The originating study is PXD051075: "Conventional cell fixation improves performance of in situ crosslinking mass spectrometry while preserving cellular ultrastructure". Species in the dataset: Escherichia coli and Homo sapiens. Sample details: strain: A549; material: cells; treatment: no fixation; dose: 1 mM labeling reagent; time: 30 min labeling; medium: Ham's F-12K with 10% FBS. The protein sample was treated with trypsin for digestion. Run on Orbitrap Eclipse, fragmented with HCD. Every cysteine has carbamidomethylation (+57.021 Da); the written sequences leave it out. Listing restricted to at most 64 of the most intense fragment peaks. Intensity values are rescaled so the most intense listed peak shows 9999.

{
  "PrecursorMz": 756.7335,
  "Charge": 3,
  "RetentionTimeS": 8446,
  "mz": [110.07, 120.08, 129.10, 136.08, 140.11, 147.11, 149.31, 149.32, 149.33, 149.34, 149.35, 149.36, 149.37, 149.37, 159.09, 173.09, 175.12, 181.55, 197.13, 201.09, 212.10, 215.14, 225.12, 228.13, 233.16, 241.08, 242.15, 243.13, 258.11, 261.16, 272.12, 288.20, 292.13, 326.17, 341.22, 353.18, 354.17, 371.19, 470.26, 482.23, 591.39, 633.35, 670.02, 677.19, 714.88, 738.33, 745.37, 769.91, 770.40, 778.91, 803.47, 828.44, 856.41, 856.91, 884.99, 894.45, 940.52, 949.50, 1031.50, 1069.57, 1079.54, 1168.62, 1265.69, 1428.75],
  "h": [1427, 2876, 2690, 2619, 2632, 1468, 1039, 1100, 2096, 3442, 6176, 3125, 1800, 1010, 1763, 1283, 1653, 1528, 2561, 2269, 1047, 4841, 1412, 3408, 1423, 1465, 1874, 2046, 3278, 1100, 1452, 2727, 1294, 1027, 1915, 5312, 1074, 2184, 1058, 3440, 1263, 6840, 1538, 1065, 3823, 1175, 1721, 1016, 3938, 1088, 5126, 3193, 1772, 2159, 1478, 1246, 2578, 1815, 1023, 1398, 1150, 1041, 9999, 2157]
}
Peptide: ELQELVQYPVEHPDK[+56.0262]FLK
Confidence in the match: 0.85
Modified residues: propionylation on K15; Chemical formula: C106H162N24O31; Backbone bonds with an ion: 12 of 17; Neutral mass: 2267.179 Da; Order not shown by the fragments: E1-L2, P9-V10, P13-D14, K15-L17
Fragment assignments: 147.11 is y1, 591.39 is y4, 803.47 is y6, 940.52 is y7, 1069.57 is y8, 1265.69 is y10, 633.35 is y10++, 1428.75 is y11, 714.88 is y11++, 778.91 is y12++, 828.44 is y13++, 884.99 is y14++, 949.50 is y15++, 243.13 is b2, 371.19 is b3, 129.10 is y1-H2O, 769.91 is y12-H2O++, 770.40 is y12-NH3++, 225.12 is b2-H2O, 353.18 is b3-H2O, 354.17 is b3-NH3, 482.23 is b4-H2O, 215.14 is a2, 197.13 is internal-PV, 228.13 is internal-VQ, 233.16 is internal-FL-CO, 242.15 is internal-LQ, 258.11 is internal-QE, 261.16 is internal-FL, 292.13 is internal-QY, 326.17 is internal-PVE, 341.22 is internal-LVQ, 470.26 is internal-QELV, 110.07 is imm(H), 120.08 is imm(F), 136.08 is imm(Y)